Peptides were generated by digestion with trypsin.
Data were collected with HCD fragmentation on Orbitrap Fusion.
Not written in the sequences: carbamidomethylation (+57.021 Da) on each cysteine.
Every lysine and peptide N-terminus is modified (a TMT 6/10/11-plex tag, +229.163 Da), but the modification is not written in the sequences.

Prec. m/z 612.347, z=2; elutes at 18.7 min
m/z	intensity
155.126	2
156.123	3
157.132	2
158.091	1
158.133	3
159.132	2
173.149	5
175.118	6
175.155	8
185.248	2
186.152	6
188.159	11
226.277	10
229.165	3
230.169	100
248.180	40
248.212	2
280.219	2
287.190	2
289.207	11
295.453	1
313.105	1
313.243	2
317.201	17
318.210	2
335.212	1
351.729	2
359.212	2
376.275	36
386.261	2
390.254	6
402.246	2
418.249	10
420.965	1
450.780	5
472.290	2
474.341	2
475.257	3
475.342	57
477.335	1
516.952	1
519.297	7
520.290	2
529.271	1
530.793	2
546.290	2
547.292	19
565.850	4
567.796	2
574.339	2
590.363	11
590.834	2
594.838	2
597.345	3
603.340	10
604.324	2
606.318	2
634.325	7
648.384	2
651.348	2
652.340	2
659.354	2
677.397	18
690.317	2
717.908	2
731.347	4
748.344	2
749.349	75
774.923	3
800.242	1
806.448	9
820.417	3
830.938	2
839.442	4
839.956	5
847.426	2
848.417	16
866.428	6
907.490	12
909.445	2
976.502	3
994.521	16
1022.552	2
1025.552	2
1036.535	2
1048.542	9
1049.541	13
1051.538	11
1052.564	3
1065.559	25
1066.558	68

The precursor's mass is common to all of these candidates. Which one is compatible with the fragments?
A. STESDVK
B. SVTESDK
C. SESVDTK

Answer A: STESDVK. Match counts for b and y ions: 12 for A, 4 for B and 4 for C.

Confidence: high, 99%
Explained peaks: y1 +K (376.275), y2 +V (475.342), y3 +D (590.363), y4 +S (677.397), y5 +E (806.448), y6 +T (907.490), b1 +S (317.201), b2 +T (418.249), b3 +E (547.292), b4 +S (634.325), b5 +D (749.349), b6 +V (848.417), a1 (289.207), a2 (390.254), a3 (519.297), a6 (820.417), parent-18^2 (603.340), tag ion (230.169)